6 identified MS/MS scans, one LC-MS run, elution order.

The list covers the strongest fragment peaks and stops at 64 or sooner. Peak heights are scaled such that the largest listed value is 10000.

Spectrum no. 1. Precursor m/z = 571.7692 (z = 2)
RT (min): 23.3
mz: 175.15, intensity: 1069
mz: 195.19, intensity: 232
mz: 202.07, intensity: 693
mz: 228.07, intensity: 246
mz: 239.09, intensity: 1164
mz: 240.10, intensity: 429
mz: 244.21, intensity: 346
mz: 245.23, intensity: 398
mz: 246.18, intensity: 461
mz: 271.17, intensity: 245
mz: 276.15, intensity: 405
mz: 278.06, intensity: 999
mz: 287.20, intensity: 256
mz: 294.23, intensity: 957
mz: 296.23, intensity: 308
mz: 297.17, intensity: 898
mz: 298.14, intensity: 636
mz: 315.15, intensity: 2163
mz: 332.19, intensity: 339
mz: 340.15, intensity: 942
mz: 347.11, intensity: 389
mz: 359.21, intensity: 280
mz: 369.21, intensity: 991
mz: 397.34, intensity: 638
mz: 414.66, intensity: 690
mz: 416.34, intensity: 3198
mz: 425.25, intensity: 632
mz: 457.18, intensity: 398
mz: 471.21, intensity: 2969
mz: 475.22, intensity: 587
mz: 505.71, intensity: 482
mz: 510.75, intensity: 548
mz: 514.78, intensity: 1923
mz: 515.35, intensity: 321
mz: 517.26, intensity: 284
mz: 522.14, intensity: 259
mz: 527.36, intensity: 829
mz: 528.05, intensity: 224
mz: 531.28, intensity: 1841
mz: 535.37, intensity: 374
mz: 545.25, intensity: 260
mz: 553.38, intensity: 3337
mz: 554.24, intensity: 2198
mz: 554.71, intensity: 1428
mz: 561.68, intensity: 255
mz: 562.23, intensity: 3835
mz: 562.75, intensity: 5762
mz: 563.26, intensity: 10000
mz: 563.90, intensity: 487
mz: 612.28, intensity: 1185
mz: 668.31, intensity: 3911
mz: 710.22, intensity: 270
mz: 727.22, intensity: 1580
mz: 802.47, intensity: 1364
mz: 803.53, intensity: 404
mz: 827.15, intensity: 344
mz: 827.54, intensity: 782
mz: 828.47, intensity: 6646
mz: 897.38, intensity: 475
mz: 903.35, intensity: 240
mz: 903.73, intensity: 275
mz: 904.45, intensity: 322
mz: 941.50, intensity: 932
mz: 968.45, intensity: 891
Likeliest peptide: NSLC(cam)HDGLAR
How sure: 0.99
Protein match: 40S ribosomal protein S12 (AB1Y20_003893, A0AB34J5X5)
Species: Prymnesium parvum
Neutral mass: 1141.524 Da
Order taken from the database: none
Matched peaks:
- 175.15: y1
- 246.18: y2
- 359.21: y3
- 416.34: y4
- 531.28: y5
- 668.31: y6
- 828.47: y7
- 941.50: y8
- 471.21: y8++
- 514.78: y9++
- 202.07: b2
- 315.15: b3
- 475.22: b4
- 612.28: b5
- 727.22: b6
- 897.38: b8
- 968.45: b9
- 297.17: b3-H2O
- 457.18: b4-H2O
- 710.22: b6-NH3
- 287.20: a3
- 563.26: parent-H2O++

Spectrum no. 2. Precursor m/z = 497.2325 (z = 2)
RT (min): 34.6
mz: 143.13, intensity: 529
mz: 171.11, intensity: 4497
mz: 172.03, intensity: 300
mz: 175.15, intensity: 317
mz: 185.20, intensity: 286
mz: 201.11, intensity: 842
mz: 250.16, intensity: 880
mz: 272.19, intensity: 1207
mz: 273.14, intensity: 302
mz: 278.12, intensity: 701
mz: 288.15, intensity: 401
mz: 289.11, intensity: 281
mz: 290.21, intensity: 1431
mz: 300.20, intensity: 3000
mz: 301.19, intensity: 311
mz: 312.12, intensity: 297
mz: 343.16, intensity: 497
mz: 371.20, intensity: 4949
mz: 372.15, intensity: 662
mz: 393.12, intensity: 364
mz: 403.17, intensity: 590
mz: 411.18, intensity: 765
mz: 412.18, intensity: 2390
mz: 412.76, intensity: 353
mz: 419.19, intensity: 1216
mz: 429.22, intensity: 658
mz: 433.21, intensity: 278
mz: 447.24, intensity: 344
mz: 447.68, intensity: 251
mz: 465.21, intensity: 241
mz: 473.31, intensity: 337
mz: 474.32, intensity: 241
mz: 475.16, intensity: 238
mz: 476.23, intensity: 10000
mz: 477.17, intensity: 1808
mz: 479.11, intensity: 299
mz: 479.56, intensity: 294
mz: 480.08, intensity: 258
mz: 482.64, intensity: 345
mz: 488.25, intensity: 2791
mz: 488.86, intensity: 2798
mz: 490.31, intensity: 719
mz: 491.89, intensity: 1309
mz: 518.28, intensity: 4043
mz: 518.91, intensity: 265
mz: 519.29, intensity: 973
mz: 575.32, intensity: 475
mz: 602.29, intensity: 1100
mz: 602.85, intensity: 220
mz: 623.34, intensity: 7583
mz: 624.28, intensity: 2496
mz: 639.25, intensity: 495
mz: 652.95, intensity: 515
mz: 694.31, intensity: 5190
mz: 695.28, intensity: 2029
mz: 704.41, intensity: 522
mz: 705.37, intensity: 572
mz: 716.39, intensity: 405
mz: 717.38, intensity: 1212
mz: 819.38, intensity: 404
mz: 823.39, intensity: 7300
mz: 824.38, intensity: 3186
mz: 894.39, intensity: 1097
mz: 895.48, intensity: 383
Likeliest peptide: VAEAFGEDR
How sure: 0.99
Protein match: J domain-containing protein (AB1Y20_019607, A0AB34JWD4)
Species: Prymnesium parvum
Neutral mass: 992.450 Da
Order taken from the database: none
Matched peaks:
- 175.15: y1
- 290.21: y2
- 419.19: y3
- 476.23: y4
- 623.34: y5
- 312.12: y5++
- 694.31: y6
- 823.39: y7
- 412.18: y7++
- 894.39: y8
- 447.68: y8++
- 171.11: b2
- 300.20: b3
- 371.20: b4
- 518.28: b5
- 575.32: b6
- 704.41: b7
- 819.38: b8
- 143.13: a2
- 490.31: a5
- 272.19: a3 or y2-H2O
- 488.25: parent-H2O++
- 372.15: b4 isotope
- 477.17: y4 isotope
- 624.28: y5 isotope
- 695.28: y6 isotope
- 824.38: y7 isotope
- 895.48: y8 isotope

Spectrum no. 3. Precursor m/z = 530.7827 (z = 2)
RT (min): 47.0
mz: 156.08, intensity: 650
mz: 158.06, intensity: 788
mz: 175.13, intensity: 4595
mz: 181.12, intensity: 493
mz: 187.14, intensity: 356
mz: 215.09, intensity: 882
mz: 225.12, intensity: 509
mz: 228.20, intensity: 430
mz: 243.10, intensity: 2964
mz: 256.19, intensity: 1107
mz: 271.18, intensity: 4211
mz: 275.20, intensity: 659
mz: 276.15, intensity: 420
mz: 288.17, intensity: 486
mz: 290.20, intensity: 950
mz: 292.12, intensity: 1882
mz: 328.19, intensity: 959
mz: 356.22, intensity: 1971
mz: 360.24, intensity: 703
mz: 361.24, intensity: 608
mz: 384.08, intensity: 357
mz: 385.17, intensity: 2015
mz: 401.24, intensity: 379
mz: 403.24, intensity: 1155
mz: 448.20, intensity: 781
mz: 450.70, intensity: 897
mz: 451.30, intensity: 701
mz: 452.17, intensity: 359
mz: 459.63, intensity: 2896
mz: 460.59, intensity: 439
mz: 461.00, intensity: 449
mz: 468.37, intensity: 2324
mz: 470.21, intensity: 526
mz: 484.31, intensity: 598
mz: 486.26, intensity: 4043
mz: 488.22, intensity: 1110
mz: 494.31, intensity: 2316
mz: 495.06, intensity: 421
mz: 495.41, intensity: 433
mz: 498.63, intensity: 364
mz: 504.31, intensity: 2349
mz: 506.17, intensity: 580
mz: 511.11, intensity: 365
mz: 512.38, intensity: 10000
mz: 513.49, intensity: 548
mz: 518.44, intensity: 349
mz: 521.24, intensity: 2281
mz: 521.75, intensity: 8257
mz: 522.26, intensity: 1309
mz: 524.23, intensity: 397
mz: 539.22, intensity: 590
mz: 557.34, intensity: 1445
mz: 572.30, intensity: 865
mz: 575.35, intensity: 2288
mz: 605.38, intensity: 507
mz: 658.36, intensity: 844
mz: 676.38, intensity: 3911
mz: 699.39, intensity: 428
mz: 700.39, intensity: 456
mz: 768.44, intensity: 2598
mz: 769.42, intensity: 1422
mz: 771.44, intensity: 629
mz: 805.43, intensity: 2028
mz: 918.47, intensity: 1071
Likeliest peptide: AALETATLDR
How sure: 0.99
Protein match: Uncharacterized protein (AB1Y20_017257, A0AB34JMW7)
Species: Prymnesium parvum
Neutral mass: 1059.551 Da
Order taken from the database: none
Matched peaks:
- 175.13: y1
- 290.20: y2
- 403.24: y3
- 504.31: y4
- 575.35: y5
- 288.17: y5++
- 676.38: y6
- 805.43: y7
- 918.47: y8
- 256.19: b3
- 385.17: b4
- 486.26: b5
- 557.34: b6
- 658.36: b7
- 771.44: b8
- 158.06: y1-NH3
- 539.22: b6-H2O
- 228.20: a3
- 521.75: parent-H2O++

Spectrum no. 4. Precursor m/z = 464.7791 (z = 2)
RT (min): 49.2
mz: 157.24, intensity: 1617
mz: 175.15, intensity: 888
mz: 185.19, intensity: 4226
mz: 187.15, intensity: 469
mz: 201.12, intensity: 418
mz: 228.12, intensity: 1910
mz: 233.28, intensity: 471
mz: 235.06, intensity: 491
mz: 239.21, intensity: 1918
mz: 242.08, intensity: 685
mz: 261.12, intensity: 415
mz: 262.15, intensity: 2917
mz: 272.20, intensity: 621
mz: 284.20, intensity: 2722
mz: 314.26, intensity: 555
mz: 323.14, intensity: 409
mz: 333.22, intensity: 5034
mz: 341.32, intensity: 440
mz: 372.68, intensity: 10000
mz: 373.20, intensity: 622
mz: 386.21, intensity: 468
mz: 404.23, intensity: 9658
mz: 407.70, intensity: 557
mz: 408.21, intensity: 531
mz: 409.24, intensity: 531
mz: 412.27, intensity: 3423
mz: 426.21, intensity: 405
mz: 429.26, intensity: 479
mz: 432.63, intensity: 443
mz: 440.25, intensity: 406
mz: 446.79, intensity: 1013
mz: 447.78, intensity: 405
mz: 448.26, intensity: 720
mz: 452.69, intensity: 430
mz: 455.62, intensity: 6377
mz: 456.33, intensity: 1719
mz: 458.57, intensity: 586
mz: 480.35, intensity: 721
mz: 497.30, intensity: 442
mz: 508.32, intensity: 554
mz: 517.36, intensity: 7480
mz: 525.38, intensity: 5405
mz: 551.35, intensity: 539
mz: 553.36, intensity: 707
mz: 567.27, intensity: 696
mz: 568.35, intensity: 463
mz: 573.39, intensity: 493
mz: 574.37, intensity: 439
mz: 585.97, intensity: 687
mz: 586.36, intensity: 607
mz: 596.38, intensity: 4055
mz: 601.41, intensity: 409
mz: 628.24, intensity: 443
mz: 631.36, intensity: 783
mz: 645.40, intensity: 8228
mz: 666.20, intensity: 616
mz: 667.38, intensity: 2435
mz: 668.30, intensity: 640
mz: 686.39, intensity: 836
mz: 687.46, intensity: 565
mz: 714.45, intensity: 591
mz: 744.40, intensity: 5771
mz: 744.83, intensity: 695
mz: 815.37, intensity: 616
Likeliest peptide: LAVQLAASR
How sure: 0.99
Protein match: Thioredoxin domain-containing protein (AB1Y20_006656, A0AB34J1A0)
Species: Prymnesium parvum
Neutral mass: 927.544 Da
Order taken from the database: L1-A2
Matched peaks:
- 175.15: y1
- 262.15: y2
- 333.22: y3
- 404.23: y4
- 517.36: y5
- 645.40: y6
- 744.40: y7
- 372.68: y7++
- 185.19: b2
- 284.20: b3
- 412.27: b4
- 525.38: b5
- 596.38: b6
- 667.38: b7
- 386.21: y4-H2O
- 508.32: b5-NH3
- 157.24: a2
- 455.62: parent-H2O++
- 668.30: b7 isotope

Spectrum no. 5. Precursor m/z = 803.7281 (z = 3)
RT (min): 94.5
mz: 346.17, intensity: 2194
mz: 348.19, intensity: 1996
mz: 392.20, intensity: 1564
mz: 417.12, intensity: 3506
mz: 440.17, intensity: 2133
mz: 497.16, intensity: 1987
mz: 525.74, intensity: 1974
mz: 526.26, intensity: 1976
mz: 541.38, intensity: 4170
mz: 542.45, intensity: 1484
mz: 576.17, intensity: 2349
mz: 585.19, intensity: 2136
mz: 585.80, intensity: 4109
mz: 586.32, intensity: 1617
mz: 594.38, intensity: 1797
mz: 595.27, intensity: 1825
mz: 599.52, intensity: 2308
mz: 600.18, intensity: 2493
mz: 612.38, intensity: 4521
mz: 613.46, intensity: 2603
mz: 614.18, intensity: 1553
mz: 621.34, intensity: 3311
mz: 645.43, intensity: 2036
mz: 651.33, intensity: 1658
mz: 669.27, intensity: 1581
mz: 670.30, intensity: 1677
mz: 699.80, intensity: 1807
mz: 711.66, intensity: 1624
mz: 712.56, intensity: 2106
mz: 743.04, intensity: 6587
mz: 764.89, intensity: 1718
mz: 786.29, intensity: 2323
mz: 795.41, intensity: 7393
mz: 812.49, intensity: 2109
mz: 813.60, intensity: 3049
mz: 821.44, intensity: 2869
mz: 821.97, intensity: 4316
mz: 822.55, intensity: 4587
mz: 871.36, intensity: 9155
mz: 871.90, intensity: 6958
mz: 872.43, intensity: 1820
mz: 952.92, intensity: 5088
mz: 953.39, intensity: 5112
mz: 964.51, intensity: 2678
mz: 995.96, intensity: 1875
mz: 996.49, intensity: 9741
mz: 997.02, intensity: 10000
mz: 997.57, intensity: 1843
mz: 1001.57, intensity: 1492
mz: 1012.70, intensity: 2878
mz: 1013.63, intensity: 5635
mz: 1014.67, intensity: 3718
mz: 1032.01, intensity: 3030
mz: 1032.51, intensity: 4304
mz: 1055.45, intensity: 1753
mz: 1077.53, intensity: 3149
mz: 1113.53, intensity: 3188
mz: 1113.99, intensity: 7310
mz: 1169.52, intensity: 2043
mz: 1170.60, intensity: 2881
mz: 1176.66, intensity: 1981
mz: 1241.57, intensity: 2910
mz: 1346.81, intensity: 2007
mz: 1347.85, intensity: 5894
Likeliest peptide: IAYASYVDESLFGNPHATAVQR
How sure: 0.99
Protein match: Trichohyalin-plectin-homology domain-containing protein (AB1Y20_000225, A0AB34K8E8)
Species: Prymnesium parvum
Neutral mass: 2408.162 Da
Order taken from the database: I1-A2, A4-S5, D8-L11, G13-H16, A17-R22
Matched peaks:
- 645.43: y6
- 525.74: y10++
- 599.52: y11++
- 821.44: y15++
- 871.36: y16++
- 952.92: y17++
- 1113.53: y20++
- 348.19: b3
- 669.27: b6
- 651.33: b6-H2O
- 699.80: y13++ or b13-H2O++

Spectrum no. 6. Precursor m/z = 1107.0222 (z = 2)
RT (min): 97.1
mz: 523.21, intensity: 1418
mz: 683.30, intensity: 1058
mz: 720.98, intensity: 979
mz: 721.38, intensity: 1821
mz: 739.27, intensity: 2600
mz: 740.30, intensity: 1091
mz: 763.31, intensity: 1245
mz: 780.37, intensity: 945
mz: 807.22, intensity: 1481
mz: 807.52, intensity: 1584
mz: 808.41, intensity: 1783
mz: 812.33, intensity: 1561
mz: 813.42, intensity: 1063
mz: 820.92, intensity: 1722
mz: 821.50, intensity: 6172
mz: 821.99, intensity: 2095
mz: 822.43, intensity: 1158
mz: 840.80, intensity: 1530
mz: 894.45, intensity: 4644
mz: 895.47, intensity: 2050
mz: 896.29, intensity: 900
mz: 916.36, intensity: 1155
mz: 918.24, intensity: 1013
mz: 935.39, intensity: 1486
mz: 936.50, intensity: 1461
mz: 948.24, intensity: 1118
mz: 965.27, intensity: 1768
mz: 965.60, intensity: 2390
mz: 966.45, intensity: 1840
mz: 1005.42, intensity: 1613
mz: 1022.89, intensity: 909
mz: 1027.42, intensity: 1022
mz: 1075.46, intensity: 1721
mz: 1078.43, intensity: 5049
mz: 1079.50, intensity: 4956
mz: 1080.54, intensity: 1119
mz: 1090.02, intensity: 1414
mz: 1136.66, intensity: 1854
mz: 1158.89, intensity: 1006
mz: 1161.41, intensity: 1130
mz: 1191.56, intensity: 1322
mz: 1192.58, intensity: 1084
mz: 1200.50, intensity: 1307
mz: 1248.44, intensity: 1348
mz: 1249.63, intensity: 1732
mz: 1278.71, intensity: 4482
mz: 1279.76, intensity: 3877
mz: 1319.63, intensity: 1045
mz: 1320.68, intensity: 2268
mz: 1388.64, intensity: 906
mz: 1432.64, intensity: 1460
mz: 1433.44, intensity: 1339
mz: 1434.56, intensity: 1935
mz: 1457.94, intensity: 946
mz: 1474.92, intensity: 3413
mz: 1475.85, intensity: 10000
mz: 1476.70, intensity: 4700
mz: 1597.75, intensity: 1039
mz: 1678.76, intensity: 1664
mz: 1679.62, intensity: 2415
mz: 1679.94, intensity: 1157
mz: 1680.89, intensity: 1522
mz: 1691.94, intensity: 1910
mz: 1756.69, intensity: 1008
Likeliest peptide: FLM(ox)DSEPVSILASGSC(cam)QIDK
How sure: 0.90
Protein match: Inositol 2-dehydrogenase (AB1Y20_004409, A0AB34IW94)
Species: Prymnesium parvum
Neutral mass: 2212.030 Da
Order taken from the database: F1-D4, S5-E6, P7-V8, G14-K20
Matched peaks:
- 807.52: y7
- 894.45: y8
- 965.60: y9
- 1078.43: y10
- 1191.56: y11
- 1278.71: y12
- 1474.92: y14
- 523.21: b4
- 739.27: b6
- 935.39: b8
- 1319.63: b12
- 721.38: b6-H2O
- 1388.64: b13-H2O
- 808.41: a7
- 740.30: b6 isotope
- 895.47: y8 isotope
- 966.45: y9 isotope
- 1192.58: y11 isotope
- 1279.76: y12 isotope

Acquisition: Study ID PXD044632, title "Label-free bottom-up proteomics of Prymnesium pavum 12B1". Sample organism: Prymnesium parvum. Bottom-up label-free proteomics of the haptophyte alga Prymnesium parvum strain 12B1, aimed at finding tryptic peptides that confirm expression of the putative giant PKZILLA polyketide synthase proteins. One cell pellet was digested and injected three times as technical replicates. Protein digestion was performed with trypsin. The instrument in this experiment was Orbitrap Fusion; ions were fragmented by CID. MS2 resolution: low (0.5 m/z tolerance).